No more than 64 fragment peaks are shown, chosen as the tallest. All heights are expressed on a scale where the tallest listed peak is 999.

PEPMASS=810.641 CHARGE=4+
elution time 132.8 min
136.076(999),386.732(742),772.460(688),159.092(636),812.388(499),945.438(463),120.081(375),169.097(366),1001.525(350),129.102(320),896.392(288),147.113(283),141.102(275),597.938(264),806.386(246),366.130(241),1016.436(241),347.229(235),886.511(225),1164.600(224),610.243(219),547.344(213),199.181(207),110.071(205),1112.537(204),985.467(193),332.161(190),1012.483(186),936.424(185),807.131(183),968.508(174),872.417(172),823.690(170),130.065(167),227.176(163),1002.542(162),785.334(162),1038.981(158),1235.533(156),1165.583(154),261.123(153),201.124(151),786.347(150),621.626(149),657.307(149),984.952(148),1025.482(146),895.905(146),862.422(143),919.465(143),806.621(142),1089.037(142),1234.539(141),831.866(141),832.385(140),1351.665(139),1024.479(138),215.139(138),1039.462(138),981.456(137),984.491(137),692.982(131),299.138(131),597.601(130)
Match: APYYN(+0.98)YKDPAGHFHQVWYDNPQSISLK [99%]
Modifications: deamidation on N5; Formula: C152H207N37O43; Monoisotopic mass: 3238.5148 Da; Matched intensity: 62%; Protein: Di-N-acetylchitobiase (CTBS, Q01459); Position in protein: 313-339; Measured neutral mass: 3238.535 Da; Order not fixed by the main ion series: A1-P2, Y4-N5, Y6-D8, P9-H14, P21-Q22, S23-I24, S25-L26
Annotation: y1 (147.113), y3 (347.229), y5 (547.344), y7 (772.460), y7^2 (386.732), y8 (886.511), y9 (1001.525), y10 (1164.600), y19^2 (1112.537), y25^3 (1024.479), b2 (169.097), b3 (332.161), b5 (610.243), b8 (1016.436), b14^2 (831.866), b15^2 (895.905), b15^3 (597.601), b16^2 (945.438), b20^2 (1234.539), y1-H2O (129.102), y9-NH3 (984.491), b16-H2O^2 (936.424), a2 (141.102), p-NH3^4 (806.386), internal-SI (201.124), internal-PY (261.123), imm(H) (110.071), imm(F) (120.081), imm(Y) (136.076), imm(W) (159.092), b15^3 M+1 (597.938)

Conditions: This sample is of Homo sapiens origin. Sample conditions: material: FFPE prostate tissue; extract: whole cell protein extract; method: super-SILAC spike-in, SAX fractionation, Q Exactive. Protease: trypsin. How were the ions fragmented? By HCD.